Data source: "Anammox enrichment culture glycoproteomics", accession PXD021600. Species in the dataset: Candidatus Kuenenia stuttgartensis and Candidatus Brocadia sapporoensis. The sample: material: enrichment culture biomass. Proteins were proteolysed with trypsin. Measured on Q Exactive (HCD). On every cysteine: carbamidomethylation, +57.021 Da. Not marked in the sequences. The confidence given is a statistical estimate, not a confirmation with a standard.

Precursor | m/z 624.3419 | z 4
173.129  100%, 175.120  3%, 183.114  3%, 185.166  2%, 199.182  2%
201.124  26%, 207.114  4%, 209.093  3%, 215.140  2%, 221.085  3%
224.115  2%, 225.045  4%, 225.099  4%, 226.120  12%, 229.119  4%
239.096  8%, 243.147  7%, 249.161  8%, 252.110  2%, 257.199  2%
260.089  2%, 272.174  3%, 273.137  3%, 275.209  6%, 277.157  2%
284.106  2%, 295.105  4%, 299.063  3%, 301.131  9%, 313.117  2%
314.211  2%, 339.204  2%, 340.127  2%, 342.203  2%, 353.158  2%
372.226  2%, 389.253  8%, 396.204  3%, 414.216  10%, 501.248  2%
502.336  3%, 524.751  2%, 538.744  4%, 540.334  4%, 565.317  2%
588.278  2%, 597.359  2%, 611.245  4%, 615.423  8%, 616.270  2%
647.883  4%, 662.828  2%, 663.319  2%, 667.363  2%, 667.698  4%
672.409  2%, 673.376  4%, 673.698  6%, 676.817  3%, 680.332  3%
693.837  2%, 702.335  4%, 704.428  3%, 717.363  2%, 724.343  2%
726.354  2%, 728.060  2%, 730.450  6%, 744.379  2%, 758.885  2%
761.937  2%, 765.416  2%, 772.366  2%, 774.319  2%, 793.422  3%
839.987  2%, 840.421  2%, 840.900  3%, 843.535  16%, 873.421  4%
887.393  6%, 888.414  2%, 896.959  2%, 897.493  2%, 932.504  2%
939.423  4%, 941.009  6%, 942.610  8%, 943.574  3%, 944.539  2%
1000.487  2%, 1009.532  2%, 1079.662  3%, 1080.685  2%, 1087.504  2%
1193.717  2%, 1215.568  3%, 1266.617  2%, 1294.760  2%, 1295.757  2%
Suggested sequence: TVLYHSDGVDITNHVIDLLNKK
Chance of being right: 0.99
PTMs: none
Calculated monoisotopic mass: 2493.3227 Da
Error: +6.3 ppm
Explained intensity: 66%
Stretches of unproven order: T1-V2
Peak labels:
275.209 y2 +KK
389.253 y3 +N
502.336 y4 +L
615.423 y5 +L
730.450 y6 +D
843.535 y7 +I
942.610 y8 +V
1079.662 y9 +H
540.334 y9^2+
1193.717 y10 +N
597.359 y10^2+
1294.760 y11 +T
647.883 y11^2+
704.428 y12^2+ +I
761.937 y13^2+ +D
839.987 y15^2+ +GV
897.493 y16^2+ +D
941.009 y17^2+ +S
1009.532 y18^2+ +H
673.376 y18^3+
765.416 y20^3+ +LY
201.124 b2 +TV
314.211 b3 +L
873.421 b8
1087.504 b10 +VD
257.199 y2-H2O
372.226 y3-NH3
932.504 y17-NH3^2+
183.114 b2-H2O
173.129 a2
215.140 int. IT
224.115 int. NH-CO
225.099 int. HS
229.119 int. DI
243.147 int. NK
249.161 int. LY-CO
252.110 int. NH
260.089 int. SDG
273.137 int. YH-CO
277.157 int. LY
301.131 int. YH
340.127 int. HSD
342.203 int. IDL
353.158 int. TNH
414.216 int. LYH
501.248 int. LYHS
1295.757 y11 iso1